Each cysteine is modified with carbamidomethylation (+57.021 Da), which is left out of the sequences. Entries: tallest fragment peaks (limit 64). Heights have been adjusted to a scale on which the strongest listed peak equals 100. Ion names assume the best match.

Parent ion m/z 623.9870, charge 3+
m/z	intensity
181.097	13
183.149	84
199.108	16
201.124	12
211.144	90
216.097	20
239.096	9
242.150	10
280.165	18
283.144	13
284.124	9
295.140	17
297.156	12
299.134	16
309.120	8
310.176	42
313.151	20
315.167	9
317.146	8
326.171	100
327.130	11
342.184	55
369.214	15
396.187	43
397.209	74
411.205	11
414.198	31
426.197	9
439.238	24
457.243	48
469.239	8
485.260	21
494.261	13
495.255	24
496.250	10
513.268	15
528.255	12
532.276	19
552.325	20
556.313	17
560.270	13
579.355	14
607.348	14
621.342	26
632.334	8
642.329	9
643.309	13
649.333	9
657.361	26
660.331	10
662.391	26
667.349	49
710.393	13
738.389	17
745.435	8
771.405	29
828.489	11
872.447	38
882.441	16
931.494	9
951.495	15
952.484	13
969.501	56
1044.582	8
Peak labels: 181.097 = internal PT-H2O, 183.149 = a2, 199.108 = internal PT, 201.124 = internal TV, 211.144 = b2, 216.097 = internal TN, 295.140 = internal PTN-H2O, 297.156 = internal NTV-H2O, 299.134 = internal TNT-H2O, 310.176 = y2, 313.151 = internal PTN, 315.167 = internal NTV, 317.146 = internal TNT, 326.171 = internal PLD, 342.184 = b3, 397.209 = internal PLDA, 414.198 = internal PTNT, 439.238 = b4, 457.243 = y3, 485.260 = y8^2, 513.268 = internal PTNTV, 552.325 = b5, 556.313 = y4, 560.270 = internal PLDAY, 649.333 = b6-H2O, 657.361 = y5, 660.331 = internal PTNTVF, 667.349 = b6, 710.393 = a7, 738.389 = b7, 771.405 = y6, 872.447 = y7, 951.495 = y8-H2O, 952.484 = y8-NH3, 969.501 = y8
Leading candidate: PIMPLDAYPTNTVFYK
Confidence in the match: 99%
PTMs: none
Calculated mass: 1868.9383 Da
Source protein: Flagellar attachment zone protein 1 conserved domain-containing protein (LMXM_26_1960, E9AYH6)
Protein positions: 351-366
Species: Leishmania mexicana

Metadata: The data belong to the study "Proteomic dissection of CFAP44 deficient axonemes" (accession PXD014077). Biological source: Leishmania mexicana MHOM/GT/2001/U1103. Conditions of this sample: strain: MHOM/GT/2001/U1103 Cas9 T7; material: flagellar skeletons (axonemes) of promastigotes; genotype: parental (Cas9 T7); extract: detergent- and salt-insoluble flagellar skeleton fraction. Digestion was done with trypsin. Instrument: Q Exactive; fragmentation: HCD.